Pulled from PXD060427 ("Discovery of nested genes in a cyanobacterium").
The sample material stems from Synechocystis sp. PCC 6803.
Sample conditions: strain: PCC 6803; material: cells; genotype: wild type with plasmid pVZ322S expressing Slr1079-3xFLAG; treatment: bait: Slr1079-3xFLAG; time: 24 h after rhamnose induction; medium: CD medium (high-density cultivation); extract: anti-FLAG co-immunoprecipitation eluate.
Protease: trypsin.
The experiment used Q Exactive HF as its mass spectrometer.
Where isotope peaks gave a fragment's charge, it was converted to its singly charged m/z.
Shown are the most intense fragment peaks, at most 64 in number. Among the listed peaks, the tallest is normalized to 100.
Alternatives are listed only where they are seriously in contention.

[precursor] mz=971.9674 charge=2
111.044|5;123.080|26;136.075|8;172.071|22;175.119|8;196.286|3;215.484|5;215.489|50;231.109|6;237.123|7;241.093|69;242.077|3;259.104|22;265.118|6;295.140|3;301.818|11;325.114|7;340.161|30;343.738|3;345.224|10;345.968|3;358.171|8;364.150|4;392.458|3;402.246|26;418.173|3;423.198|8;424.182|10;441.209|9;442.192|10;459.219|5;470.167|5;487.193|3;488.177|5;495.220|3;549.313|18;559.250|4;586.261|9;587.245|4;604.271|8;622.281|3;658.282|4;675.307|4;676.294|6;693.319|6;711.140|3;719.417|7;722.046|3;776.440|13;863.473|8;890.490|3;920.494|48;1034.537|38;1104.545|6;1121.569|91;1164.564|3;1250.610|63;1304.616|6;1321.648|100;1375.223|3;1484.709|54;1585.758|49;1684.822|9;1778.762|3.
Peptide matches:
1. NGSVTYAESNGSGGLFGGLR	high, 99%
PTMs: none; Mass error: +1.1 ppm; Explained intensity: 80%; Bond coverage: 16 of 19; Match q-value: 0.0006; Protein's organism: Synechocystis sp.; Observed mass: 1941.920 Da; Residues the ladder does not order: N1-G2, G14-L15, G18-L19
Assigned peaks:
y14	1321.648
y12	1121.569
b3-H2O	241.093
y13	1250.610
y15	1484.709
y16	1585.758
y10	920.494
y11	1034.537
b4-H2O	340.161
y4	402.246
b2	172.071
b3	259.104
y5	549.313
y8	776.440
y3	345.224
b5-NH3	442.192
b5-H2O	441.209
y17	1684.822
imm(Y)	136.075
y1	175.119
b4	358.171
y9	863.473
b6-H2O	604.271
int TY-CO	237.123
y7	719.417
int TY	265.118
y14-NH3	1304.616
b7-NH3	676.294
b7	693.319
a3	231.109
y12-NH3	1104.545
b5	459.219
int YAE	364.150
b7-H2O	675.307
b3-NH3	242.077
b6	622.281